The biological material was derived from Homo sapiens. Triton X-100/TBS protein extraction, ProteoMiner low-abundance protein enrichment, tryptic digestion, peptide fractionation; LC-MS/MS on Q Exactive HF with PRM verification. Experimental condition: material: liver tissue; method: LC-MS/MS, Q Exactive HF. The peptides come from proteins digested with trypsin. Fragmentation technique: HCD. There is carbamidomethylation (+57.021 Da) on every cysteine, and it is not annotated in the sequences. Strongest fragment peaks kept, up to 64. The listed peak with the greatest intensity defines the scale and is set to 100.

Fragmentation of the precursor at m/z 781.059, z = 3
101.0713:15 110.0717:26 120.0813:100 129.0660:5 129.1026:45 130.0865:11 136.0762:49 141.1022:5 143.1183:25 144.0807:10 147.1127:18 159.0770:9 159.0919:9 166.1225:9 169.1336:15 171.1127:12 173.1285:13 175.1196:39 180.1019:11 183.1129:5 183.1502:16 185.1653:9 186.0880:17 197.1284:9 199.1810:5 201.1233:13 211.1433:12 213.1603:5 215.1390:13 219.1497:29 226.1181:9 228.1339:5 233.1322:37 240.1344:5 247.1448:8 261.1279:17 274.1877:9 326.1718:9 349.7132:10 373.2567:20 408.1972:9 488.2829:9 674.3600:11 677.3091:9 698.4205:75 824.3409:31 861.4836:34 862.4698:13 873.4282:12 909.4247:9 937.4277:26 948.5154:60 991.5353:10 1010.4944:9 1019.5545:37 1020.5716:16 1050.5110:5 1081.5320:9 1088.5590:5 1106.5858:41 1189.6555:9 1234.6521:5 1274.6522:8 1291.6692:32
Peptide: M[Oxidation]IFGACAGLIGQSASYPLDVVR
Estimated confidence: 99%
Not ruled out: -
Molecular formula: C103H165N27O31S2 | Species: Homo sapiens
Identified fragments: imm Q = 101.0713, imm F = 120.0813, internal GA = 129.0660, imm Y = 136.0762, internal GL-CO = 143.1183, internal SA = 159.0770, internal GL = 171.1127, y1 = 175.1196, internal PL-CO = 183.1502, internal GQ = 186.0880, b2-CH4SO = 197.1284, internal PL = 211.1433, a2 = 233.1322, b2 = 261.1279, y2 = 274.1877, internal PLD = 326.1718, y6++ = 349.7132, y3 = 373.2567, b3 = 408.1972, y4 = 488.2829, y6 = 698.4205, b8 = 824.3409, y7 = 861.4836, b9-CH4SO = 873.4282, b9 = 937.4277, y8 = 948.5154, y9 = 1019.5545, b10 = 1050.5110, y10 = 1106.5858, y11 = 1234.6521, y12 = 1291.6692